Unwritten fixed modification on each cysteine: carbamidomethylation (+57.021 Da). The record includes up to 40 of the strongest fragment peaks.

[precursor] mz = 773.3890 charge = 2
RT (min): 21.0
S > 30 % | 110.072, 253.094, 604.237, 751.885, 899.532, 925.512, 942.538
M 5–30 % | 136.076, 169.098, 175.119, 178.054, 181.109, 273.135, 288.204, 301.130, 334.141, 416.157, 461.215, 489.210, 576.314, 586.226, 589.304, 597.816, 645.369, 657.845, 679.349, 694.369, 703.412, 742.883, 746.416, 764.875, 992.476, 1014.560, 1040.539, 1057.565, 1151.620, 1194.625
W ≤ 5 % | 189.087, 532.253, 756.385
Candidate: STYHDPVTGK[Carbamyl]EIR (confidence 90%)
Modifications: carbamylation on K10 | Monoisotopic mass: 1544.7583 Da | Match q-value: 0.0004
Ions assigned: {"imm H": 110.072, "imm Y": 136.076, "y1": 175.119, "b2": 189.087, "int(HD)": 253.094, "int(YH-28)": 273.135, "y2": 288.204, "int(YH)": 301.130, "b3-18": 334.141, "int(YHD)": 416.157, "a4": 461.215, "b4": 489.210, "b5-18": 586.226, "y10-17^2": 589.304, "y10^2": 597.816, "b5": 604.237, "y5": 645.369, "y11^2": 679.349, "y6": 746.416, "prec-17^2": 764.875, "y8-17": 925.512, "y8": 942.538, "y9-17": 1040.539, "y9": 1057.565, "y10": 1194.625}

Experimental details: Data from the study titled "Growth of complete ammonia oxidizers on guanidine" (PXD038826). Sample: Candidatus Nitrospira inopinata. The proteins were cleaved with trypsin. Acquisition: HCD on Q Exactive HF.